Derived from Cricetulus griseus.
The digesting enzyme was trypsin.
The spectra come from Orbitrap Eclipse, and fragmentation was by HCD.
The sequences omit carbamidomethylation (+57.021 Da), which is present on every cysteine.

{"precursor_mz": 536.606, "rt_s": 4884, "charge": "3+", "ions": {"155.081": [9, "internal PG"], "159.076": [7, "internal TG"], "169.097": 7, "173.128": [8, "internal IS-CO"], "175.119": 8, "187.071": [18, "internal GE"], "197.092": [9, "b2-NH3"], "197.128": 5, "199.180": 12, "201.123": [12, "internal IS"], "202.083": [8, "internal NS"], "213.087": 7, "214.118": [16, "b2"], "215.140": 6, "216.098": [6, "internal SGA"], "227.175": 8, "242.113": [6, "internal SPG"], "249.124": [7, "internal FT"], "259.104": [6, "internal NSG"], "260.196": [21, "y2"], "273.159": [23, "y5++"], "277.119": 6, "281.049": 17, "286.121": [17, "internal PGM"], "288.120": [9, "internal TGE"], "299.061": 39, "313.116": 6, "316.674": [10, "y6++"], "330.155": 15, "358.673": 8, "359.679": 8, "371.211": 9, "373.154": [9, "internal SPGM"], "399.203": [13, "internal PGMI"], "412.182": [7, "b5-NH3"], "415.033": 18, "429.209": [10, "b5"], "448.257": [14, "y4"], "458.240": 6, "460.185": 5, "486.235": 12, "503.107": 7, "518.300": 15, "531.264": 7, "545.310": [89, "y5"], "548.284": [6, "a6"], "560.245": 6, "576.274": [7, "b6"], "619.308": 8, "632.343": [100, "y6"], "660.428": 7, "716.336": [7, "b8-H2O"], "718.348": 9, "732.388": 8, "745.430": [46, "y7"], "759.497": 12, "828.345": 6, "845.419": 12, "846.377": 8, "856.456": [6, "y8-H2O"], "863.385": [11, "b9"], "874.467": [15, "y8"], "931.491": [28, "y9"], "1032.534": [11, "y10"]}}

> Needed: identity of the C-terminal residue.
Lysine (K).

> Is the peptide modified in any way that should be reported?
Negative.

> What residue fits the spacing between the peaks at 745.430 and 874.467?
The step is 129.037; glutamate (E) has residue mass 129.043 and matches it.

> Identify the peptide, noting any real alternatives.
VNSGAFTGEISPGMIK
Reliability: 0.99
Lower-ranked matches: nothing close

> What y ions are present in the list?
y2, y4, y5, y6, y7, y8, y9 and y10.